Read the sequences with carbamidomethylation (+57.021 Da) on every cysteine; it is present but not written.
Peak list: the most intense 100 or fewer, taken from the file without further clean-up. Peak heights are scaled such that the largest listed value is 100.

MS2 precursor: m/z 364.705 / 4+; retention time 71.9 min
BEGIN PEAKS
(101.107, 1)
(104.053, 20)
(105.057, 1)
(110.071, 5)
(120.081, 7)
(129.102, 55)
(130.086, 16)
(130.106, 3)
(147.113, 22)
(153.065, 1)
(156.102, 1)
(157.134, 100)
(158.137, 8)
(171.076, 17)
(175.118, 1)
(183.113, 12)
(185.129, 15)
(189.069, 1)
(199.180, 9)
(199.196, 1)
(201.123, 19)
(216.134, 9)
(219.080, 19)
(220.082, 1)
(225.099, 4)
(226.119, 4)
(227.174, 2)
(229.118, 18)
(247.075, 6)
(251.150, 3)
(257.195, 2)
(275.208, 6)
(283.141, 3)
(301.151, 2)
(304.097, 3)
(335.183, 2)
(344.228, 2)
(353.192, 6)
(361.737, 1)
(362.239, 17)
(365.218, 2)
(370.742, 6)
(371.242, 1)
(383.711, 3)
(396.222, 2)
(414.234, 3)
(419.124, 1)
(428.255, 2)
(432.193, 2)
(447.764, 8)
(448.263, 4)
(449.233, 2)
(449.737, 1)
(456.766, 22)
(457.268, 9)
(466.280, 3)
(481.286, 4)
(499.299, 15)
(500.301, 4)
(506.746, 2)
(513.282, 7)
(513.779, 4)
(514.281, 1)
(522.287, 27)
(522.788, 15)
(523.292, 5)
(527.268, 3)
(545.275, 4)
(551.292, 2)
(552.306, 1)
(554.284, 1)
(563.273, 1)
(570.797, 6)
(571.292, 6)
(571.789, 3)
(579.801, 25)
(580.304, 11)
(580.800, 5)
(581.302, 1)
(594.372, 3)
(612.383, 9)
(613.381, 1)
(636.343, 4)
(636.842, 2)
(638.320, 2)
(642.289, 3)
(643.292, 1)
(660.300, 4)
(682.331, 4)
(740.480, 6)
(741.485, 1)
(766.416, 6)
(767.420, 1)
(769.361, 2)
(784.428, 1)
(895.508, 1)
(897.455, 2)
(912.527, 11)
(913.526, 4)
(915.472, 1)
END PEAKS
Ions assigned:
mz,ion
147.113,y1
275.208,y2
362.239,y3
499.299,y4
612.383,y5
740.480,y6
370.742,y6^2
428.255,y7^2
912.527,y8
456.766,y8^2
522.287,y9^2
579.801,y10^2
636.343,y11^2
185.129,b2
129.102,y1-18
130.086,y1-17
257.195,y2-18
344.228,y3-18
481.286,y4-18
594.372,y5-18
361.737,y6-18^2
895.508,y8-17
447.764,y8-18^2
513.282,y9-18^2
570.797,y10-18^2
571.292,y10-17^2
157.134,a2
189.069,MG internal
199.180,IL-28 internal
201.123,LD-28 internal
216.134,SK internal
219.080,DM-28 internal
225.099,HS internal
227.174,IL internal
229.118,LD internal
247.075,DM internal
251.150,IH internal
301.151,GDK internal
304.097,DMG internal
335.183,HSK-18 internal
353.192,HSK internal
414.234,GDKI internal
419.124,DMGD internal
432.193,MGDK internal
466.280,KIHS internal
101.107,immonium K
104.053,immonium M
110.071,immonium H
105.057,immonium M M+1
130.106,y1-18 M+1
158.137,a2 M+1
220.082,DM-28 internal M+1
371.242,y6^2 M+1
448.263,y8-18^2 M+1
457.268,y8^2 M+1
500.301,y4 M+1
513.779,y9-18^2 M+1
514.281,y9-18^2 M+2
522.788,y9^2 M+1
523.292,y9^2 M+2
571.789,y10-17^2 M+1
580.304,y10^2 M+1
613.381,y5 M+1
636.842,y11^2 M+1
741.485,y6 M+1
913.526,y8 M+1
Best hit: AILDMGDKIHSKK
P(correct): 99%
Matched intensity: 85%
Bonds covered: 11 of 12
Protein: Propionyl-CoA carboxylase alpha chain, mitochondrial (pcca-1, Q19842)
Protein positions: 156-168
Measured neutral mass: 1454.791 Da
Residues whose order the peaks leave open: A1-I2

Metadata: Species sampled: Caenorhabditis elegans. The proteins underwent trypsin digestion. Fragment spectra were generated by HCD and measured on Q Exactive HF.